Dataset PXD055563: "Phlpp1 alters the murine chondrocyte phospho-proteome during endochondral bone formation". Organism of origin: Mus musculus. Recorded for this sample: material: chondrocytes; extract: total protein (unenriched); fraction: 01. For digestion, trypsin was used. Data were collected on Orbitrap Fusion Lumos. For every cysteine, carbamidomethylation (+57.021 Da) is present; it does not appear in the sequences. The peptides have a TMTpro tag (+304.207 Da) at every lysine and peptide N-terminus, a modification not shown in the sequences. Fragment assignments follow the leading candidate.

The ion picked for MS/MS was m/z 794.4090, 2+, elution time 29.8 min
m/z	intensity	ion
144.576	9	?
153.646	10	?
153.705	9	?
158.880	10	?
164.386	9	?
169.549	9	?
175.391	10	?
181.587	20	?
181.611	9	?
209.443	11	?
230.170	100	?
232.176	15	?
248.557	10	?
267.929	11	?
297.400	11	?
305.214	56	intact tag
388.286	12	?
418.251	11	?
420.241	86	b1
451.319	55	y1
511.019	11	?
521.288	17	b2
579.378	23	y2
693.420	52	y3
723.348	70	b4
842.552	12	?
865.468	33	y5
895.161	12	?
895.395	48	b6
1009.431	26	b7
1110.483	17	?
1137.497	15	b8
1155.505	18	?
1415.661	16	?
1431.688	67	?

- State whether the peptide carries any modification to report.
  No.

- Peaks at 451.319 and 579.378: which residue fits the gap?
  That is a gap of 128.059, so it matches glutamine (Q) (residue mass 128.059).

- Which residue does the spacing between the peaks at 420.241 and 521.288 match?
  The match is threonine (T): gap 101.047, residue mass 101.048.

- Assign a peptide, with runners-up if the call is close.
    DTSDGDNQK (prob. 99%)